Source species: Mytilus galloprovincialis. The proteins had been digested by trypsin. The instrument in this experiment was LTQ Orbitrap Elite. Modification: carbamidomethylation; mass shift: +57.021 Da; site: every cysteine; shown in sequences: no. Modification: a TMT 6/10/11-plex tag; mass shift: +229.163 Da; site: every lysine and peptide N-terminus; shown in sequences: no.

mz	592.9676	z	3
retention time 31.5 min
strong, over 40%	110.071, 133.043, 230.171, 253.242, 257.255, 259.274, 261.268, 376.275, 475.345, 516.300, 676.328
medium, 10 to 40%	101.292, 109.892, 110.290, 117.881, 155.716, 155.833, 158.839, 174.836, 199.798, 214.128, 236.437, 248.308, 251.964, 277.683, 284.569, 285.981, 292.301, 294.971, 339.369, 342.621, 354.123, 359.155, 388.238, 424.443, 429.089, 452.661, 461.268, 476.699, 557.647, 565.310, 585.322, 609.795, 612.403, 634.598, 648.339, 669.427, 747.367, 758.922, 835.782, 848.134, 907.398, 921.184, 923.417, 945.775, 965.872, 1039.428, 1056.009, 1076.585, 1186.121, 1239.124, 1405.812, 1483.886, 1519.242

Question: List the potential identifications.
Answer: SAQCACNSGHVK [99%]

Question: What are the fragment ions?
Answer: 376.275 = y1, 110.071 = imm(H), 475.345 = y2, 676.328 = b4, 133.043 = imm(C(cam)), 516.300 = b3, 230.171 = tag ion, 747.367 = b5, 669.427 = y4, 907.398 = b6, 612.403 = y3, 388.238 = b2, 648.339 = a4